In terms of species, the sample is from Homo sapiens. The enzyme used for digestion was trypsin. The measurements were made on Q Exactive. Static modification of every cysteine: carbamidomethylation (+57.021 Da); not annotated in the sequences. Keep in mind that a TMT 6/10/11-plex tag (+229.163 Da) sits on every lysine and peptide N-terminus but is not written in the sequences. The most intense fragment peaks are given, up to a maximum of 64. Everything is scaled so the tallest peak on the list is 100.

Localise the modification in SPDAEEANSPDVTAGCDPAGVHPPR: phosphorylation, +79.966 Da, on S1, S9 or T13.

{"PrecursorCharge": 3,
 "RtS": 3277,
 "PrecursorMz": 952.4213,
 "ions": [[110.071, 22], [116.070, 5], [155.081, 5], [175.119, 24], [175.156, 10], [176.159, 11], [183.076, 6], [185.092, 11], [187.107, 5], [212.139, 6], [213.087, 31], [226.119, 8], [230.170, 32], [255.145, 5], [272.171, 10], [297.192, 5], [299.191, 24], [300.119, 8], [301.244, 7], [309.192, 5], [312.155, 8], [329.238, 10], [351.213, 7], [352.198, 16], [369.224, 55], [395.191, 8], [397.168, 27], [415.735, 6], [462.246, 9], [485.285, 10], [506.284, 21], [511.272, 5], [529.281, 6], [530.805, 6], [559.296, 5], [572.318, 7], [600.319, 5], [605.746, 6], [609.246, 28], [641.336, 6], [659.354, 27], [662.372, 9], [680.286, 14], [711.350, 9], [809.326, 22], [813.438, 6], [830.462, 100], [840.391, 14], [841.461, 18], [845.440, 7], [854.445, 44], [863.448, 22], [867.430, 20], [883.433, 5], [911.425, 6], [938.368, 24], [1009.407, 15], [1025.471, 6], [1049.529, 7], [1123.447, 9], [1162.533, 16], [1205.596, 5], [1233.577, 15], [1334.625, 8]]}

Modification at S1 explains b1 at 397.168, b3 at 609.246 and b6 at 938.368; modification at S9 does not. The modification must be on S1, not on T13, to fit b1 at 397.168, b3 at 609.246 and b6 at 938.368. The modification is located at S1, i.e. S[+79.9663]PDAEEANSPDVTAGCDPAGVHPPR.

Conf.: almost certain
Explained peaks:
175.119,y1
272.171,y2
369.224,y3
506.284,y4
662.372,y6
830.462,y8
415.735,y8++
1162.533,y11
1233.577,y12
1334.625,y13
397.168,b1
609.246,b3
680.286,b4
809.326,b5
938.368,b6
1009.407,b7
1123.447,b8
255.145,y2-NH3
351.213,y3-H2O
352.198,y3-NH3
813.438,y8-NH3
511.272,b3-H3PO4
711.350,b5-H3PO4
840.391,b6-H3PO4
911.425,b7-H3PO4
1025.471,b8-H3PO4
185.092,SP internal
213.087,PD internal
226.119,PAG internal
300.119,SPD internal
312.155,PDV internal
462.246,PAGVH internal
559.296,PAGVHP internal
110.071,H immonium
230.170,intact tag